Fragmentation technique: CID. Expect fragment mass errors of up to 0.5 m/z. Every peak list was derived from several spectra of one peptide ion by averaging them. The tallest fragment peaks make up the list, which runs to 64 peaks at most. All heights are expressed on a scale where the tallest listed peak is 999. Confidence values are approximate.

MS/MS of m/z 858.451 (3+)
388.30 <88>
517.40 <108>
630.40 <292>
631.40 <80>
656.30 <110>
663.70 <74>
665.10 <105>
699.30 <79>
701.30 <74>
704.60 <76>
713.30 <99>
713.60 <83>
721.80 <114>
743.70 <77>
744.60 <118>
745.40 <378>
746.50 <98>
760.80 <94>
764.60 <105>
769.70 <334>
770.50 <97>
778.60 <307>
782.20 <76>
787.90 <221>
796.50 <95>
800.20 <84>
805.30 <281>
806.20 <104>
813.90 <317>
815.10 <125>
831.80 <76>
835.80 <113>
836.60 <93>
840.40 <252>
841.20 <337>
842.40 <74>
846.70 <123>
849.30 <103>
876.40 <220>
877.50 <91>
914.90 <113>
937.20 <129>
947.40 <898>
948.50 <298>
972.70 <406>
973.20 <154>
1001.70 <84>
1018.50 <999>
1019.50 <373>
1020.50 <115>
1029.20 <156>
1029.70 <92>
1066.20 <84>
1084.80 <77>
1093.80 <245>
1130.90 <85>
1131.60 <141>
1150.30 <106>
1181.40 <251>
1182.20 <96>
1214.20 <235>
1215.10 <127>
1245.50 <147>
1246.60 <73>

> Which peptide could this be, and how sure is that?
* VLTEEEKKELENLAAMDLELQK, high

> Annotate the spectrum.
y3 +LQK: 388.30
y4 +E: 517.40
y5 +L: 630.40
y6 +D: 745.40
y7 +M: 876.40
y8 +A: 947.40
y9 +A: 1018.50
y10 +L: 1131.60
y11 +N: 1245.50
y13++ +LE: 744.60
y16++ +KKE: 937.20
y17++ +E: 1001.70
y18++ +E: 1066.20
y19++ +E: 1130.90
y20++ +T: 1181.40
b6: 701.30
b11++: 665.10
b12++ +N: 721.80
b13++ +L: 778.60
b14++ +A: 813.90
b16++ +AM: 914.90
b17++ +D: 972.70
b18++ +L: 1029.20
b19++ +E: 1093.80
b20++ +L: 1150.30
b21++ +Q: 1214.20
b15-H2O++: 840.40
y5 isotope: 631.40
y6 isotope: 746.50
y7 isotope: 877.50
y8 isotope: 948.50
y9 isotope: 1019.50
y11 isotope: 1246.60

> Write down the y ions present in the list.
y3, y4, y5, y6, y7, y8, y9, y10, y11, y13, y16, y17, y18, y19 and y20.

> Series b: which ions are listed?
b6, b11, b12, b13, b14, b16, b17, b18, b19, b20 and b21.

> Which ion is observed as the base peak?
What appears at m/z 1018.50 is y9, namely the last 9 residues (AAMDLELQK), charge 1+.